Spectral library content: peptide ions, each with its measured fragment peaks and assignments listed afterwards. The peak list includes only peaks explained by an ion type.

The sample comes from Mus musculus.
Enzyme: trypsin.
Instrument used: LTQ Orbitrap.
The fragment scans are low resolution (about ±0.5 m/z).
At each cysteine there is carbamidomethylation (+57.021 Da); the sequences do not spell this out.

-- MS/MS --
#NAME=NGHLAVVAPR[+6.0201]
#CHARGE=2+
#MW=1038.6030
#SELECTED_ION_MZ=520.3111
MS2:
511.47|100 p-H2O++
434.74|87 y(8)++
618.38|65 y(6)
731.39|47 y(7)
448.26|35 y(4)
547.20|29 y(5)
493.18|23 b(5)
309.18|19 b(3)
349.25|15 y(3)
592.19|15 b(6)
422.14|15 b(4)
691.26|14 b(7)
278.30|7 y(2)
575.32|6 b(6)-NH3
762.29|5 b(8)
394.12|5 a(4)
674.22|4 b(7)-NH3
405.14|3 b(4)-NH3
Confidence: 0.99

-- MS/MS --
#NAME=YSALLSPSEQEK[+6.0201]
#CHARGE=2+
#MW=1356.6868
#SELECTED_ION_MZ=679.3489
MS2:
810.39|100 y(7)
670.57|39 p-H2O++
723.47|32 y(6)
923.55|32 y(8)
548.27|17 b(5)
635.39|15 b(6)
617.35|9 b(6)-H2O
530.40|9 b(5)-H2O
549.31|8 b(5) iso1
636.53|8 b(6) iso1
1036.57|6 y(9)
607.38|5 a(6)
597.86|5 y(11)++
407.16|5 a(4)
304.17|4 b(3)-H2O
233.23|2 b(2)-H2O
Confidence: 0.99

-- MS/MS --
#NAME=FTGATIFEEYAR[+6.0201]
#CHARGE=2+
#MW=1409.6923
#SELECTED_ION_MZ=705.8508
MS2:
696.91|100 p-H2O++
820.41|79 y(6)
1034.55|46 y(8)
933.62|34 y(7)
1162.53|30 y(10)
673.46|24 y(5)
591.24|18 b(6)
553.22|14 y(9)++
996.67|12 b(9)
674.66|12 y(5) iso1
544.51|12 y(4) or y(9)-H2O++
415.38|11 y(3)
720.32|11 b(7)-H2O
460.13|7 b(5)-H2O
623.38|6 y(11)-H2O++
592.36|6 b(6) iso1
Confidence: 0.99